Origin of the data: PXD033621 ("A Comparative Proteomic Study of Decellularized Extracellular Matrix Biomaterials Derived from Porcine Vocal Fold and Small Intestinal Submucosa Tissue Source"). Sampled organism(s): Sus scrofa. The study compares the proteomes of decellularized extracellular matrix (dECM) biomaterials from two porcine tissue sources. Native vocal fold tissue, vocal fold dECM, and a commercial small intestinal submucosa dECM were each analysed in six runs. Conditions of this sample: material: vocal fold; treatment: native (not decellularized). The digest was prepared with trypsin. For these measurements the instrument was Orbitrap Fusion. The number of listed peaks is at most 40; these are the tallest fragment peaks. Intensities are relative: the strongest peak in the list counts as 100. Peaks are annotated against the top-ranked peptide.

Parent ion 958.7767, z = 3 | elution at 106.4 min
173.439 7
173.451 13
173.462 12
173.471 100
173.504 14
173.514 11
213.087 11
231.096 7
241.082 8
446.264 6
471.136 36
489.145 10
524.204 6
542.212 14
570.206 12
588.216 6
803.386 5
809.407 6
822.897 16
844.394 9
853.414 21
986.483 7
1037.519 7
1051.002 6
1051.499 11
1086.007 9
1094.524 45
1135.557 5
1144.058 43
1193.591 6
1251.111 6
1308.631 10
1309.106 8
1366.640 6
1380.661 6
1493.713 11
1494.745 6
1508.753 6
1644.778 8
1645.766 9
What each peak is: 231.096 -> a2, 241.082 -> b2-18, 446.264 -> y4, 471.136 -> b4-18, 489.145 -> b4, 570.206 -> b5-18, 588.216 -> b5, 809.407 -> y7, 822.897 -> y14(2+), 986.483 -> y17(2+), 1037.519 -> y9, 1051.002 -> y18(2+), 1051.499 -> y18(2+) isotope, 1086.007 -> y19-17(2+), 1094.524 -> y19(2+), 1135.557 -> y20-17(2+), 1144.058 -> y20(2+), 1193.591 -> y21(2+), 1251.111 -> y22(2+), 1308.631 -> y23(2+), 1644.778 -> y14
Putative peptide: EEDDVVSEDLVHQDVQDLYEAGELK, very likely, 90%
Monoisotopic mass: 2873.3091 Da
Precursor error: -0.3 ppm
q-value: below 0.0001
Order not shown by the fragments: D9-V11, H12-Q16, D17-L18, Y19-A21, G22-K25